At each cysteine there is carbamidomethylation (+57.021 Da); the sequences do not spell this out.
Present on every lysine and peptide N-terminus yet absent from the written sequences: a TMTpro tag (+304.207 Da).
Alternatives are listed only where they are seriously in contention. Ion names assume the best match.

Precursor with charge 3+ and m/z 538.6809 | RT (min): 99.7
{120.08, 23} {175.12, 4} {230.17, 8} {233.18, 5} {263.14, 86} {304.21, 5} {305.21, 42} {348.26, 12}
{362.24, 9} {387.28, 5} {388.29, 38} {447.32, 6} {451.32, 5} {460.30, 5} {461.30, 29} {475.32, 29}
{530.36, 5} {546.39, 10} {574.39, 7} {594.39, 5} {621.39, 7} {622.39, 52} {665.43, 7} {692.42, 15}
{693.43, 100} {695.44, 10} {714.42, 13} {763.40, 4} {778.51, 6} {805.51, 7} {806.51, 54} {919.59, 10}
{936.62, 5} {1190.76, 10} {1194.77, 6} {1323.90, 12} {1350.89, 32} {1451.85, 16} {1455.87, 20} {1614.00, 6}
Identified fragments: 693.43 is b4, 263.14 is y2, 806.51 is b5, 622.39 is b3, 305.21 is cleaved tag, 461.30 is y5++, 475.32 is b2, 120.08 is F immonium, 919.59 is b6, 695.44 is y3, 546.39 is int IK, 362.24 is b1, 665.43 is a4, 778.51 is a5, 447.32 is a2, 530.36 is int KP, 594.39 is a3
Top candidate: GIFAIIKPF [high, 99%]
Modifications: only the fixed ones; Elemental formula: C68[13C]14H130N12[15N]4O16; Theoretical neutral mass: 1613.0202 Da; Precursor mass error: +0.4 ppm; Intensity explained: 66%; Bonds covered: 7 of 8; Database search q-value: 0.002; Organism: Rattus norvegicus; Specificity: one end was not made by the enzyme; Residues whose order the peaks leave open: P8-F9

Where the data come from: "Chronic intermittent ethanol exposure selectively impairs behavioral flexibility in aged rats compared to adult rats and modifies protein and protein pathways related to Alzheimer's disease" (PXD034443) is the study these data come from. Species of origin: Rattus norvegicus. Sample details: material: hippocampus; time: aged (70 weeks old at start); tmt mix: ethanol gavage and water gavage rats; fraction: 9. Enzyme: trypsin. Data acquired on Q Exactive HF.